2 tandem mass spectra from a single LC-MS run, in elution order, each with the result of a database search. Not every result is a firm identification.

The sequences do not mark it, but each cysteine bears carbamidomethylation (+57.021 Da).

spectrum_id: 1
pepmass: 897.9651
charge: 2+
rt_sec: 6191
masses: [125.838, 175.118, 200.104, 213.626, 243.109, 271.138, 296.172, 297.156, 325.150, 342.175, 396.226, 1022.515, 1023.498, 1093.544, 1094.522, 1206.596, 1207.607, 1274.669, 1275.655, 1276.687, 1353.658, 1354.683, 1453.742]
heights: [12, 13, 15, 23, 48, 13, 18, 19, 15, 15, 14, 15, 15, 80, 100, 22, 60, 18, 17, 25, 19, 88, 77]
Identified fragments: no ion series assigned
ID: none found

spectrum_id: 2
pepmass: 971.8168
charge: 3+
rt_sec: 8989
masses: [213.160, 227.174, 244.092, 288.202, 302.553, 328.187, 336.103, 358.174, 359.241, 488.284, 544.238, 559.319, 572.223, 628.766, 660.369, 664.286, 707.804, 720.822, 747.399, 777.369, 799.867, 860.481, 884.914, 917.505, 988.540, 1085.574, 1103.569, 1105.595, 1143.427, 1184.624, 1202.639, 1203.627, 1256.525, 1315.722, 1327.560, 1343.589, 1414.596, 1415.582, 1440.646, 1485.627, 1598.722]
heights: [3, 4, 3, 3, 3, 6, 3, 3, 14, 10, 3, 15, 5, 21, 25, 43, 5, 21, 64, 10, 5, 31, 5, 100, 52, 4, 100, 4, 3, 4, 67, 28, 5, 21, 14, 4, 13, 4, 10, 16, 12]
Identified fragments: no ion series assigned
ID: unknown

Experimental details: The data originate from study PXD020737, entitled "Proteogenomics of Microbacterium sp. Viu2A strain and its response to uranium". The sample was taken from Microbacterium sp. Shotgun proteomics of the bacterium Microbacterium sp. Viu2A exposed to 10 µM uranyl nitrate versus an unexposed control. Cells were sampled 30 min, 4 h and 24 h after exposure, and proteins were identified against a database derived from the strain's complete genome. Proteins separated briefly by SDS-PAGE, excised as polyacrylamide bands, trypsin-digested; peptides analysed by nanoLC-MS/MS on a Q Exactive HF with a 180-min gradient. Sample conditions: strain: Viu2A. Digestion was done with trypsin. Instrument: Q Exactive HF.